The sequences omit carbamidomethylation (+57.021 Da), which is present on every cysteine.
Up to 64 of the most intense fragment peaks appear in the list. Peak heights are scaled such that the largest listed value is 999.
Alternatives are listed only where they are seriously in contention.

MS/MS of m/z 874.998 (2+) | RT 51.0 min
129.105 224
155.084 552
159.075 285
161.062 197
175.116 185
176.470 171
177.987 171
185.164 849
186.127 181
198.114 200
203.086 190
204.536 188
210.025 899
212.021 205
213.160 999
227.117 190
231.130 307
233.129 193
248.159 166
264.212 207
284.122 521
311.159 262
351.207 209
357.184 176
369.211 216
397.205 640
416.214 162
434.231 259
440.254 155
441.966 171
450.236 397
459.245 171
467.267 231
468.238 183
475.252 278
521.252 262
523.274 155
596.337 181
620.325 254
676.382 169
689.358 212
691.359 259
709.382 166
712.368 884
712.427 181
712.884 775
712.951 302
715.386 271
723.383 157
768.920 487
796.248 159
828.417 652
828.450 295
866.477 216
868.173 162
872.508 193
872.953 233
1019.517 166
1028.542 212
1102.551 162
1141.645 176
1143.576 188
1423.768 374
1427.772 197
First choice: LVLPGELAKHAVSEGTK
Certainty: 0.99
Modified residues: none
Monoisotopic mass: 1747.9832 Da
Bond coverage: 8 of 16
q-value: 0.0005
Precursor neutral mass: 1747.981 Da
Order not shown by the fragments: L1-V2, P4-K9, E14-G15, T16-K17
Annotated peaks:
185.164 → a2
213.160 → b2
231.130 → y2-NH3
248.159 → y2
284.122 → internal PGE
397.205 → internal LPGE
416.214 → y4-H2O
434.231 → y4
521.252 → y5
596.337 → internal PGELAK
620.325 → y6
691.359 → y7
712.368 → y14++
768.920 → y15++
828.417 → y8
866.477 → precursor-NH3++
1423.768 → y14
1427.772 → b14-NH3

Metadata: The sample originates from Chlamydomonas reinhardtii. Conditions of this sample: strain: CC-503 cw92 mt+; material: cells; extract: nuclear proteins; medium: TAP medium; time: 24 h. The proteins underwent trypsin digestion. The spectra were recorded on maXis.